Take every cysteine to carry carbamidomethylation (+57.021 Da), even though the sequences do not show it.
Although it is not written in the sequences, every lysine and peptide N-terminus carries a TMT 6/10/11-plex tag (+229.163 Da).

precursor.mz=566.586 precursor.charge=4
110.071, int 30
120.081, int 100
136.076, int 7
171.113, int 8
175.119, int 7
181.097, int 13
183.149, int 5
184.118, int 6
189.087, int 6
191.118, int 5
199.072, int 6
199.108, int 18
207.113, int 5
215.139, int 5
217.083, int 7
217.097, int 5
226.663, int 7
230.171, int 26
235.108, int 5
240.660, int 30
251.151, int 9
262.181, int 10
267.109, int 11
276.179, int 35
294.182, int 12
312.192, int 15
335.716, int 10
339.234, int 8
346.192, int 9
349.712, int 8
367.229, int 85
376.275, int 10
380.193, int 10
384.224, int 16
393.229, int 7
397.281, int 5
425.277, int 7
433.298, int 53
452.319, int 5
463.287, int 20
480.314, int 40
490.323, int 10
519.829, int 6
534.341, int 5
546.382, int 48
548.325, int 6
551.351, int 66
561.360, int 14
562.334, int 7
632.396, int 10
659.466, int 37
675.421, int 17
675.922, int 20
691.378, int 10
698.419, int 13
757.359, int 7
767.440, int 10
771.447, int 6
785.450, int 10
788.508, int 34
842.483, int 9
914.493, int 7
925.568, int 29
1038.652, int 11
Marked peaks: 376.275: y1 +K, 433.298: y2 +G, 546.382: y3 +L, 659.466: y4 +L, 788.508: y5 +E, 925.568: y6 +H, 463.287: y6²⁺, 1038.652: y7 +L, 519.829: y7²⁺, 675.421: y10²⁺ +PTI, 367.229: b1 +H, 184.118: b1²⁺, 480.314: b2 +L, 240.660: b2²⁺, 551.351: b3 +A, 276.179: b3²⁺, 698.419: b4 +F, 349.712: b4²⁺, 785.450: b5 +S, 393.229: b5²⁺, 914.493: b6 +E, 767.440: b5-H2O, 384.224: b5-H2O²⁺, 339.234: a1, 452.319: a2, 562.334: parent-NH3⁴⁺, 171.113: int. LG, 181.097: int. PT-H2O, 189.087: int. SE-CO, 199.072: int. SE-H2O, 199.108: int. PT, 207.113: int. FS-CO, 215.139: int. TI, 217.083: int. SE, 217.097: int. FS-H2O, 235.108: int. FS, 251.151: int. LH, 267.109: int. HE, 294.182: int. PTI-H2O, 312.192: int. PTI, 380.193: int. LHE, 425.277: int. PTIL, 691.378: int. PTILHE, 110.071: immonium H, 120.081: immonium F, 230.171: whole tag, 675.922: y10²⁺ isotope
Sequences that fit:
1. HLAFSEPTILHELLGK - secure, 99%
Elemental formula: C100[13C]8H173N23[15N]2O27; Backbone bonds with an ion: 13 of 15; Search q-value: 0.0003; Organism: Synechococcus elongatus

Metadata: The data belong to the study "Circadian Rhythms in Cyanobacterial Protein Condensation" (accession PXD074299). Sample: Synechococcus elongatus PCC 7942 = FACHB-805. The study asks how the circadian clock controls glycogen metabolism in the cyanobacterium Synechococcus elongatus PCC 7942, focusing on rhythmic condensation of glycogen synthase GlgA. Cells collected at dawn and dusk were separated into insoluble pellet and soluble supernatant fractions, and their proteomes were compared by TMT-labelled quantitative proteomics. The proteins had been digested by trypsin. MS instrument: Orbitrap Fusion Lumos | fragmentation: HCD.